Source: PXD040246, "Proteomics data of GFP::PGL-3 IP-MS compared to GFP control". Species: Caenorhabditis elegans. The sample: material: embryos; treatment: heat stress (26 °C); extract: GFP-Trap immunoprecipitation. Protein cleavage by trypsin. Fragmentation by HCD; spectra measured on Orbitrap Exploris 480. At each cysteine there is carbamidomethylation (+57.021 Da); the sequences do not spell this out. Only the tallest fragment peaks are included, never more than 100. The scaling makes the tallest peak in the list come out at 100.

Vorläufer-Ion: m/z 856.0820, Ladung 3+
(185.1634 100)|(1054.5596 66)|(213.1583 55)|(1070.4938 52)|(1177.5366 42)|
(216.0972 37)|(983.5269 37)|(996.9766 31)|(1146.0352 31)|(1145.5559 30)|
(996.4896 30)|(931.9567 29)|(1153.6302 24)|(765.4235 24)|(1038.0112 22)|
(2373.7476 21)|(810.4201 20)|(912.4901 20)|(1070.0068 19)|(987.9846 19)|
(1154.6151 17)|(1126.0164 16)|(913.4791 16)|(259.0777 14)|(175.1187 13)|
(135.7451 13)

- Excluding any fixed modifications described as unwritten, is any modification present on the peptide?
  Yes - oxidation on M5.

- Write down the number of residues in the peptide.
  The peptide is 22 residues long.

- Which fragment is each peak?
  - 175.1187: y(1)
- 765.4235: y(6)
- 912.4901: y(7)
- 983.5269: y(8)
- 1054.5596: y(9)
- 1153.6302: y(10)
- 810.4201: y(14) 2+
- 931.9567: y(16) 2+
- 996.4896: y(17) 2+
- 1070.0068: y(18) 2+
- 1177.5366: y(20) 2+
- 213.1583: b(2)
- 185.1634: a(2)
- 216.0972: internal SQ

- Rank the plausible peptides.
  1) IVSQM(+15.99)ENESNQHVAAFTYNVLR 99%

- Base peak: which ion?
  m/z 185.1634 is due to a(2), that is, the first 2 residues (IV), charge 1+, minus CO.

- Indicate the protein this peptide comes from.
  Vitellogenin-3 (vit-3, Q9N4J2), residues 596 to 617; the same sequence is also encoded elsewhere (other genes: 2).

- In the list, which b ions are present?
  b2.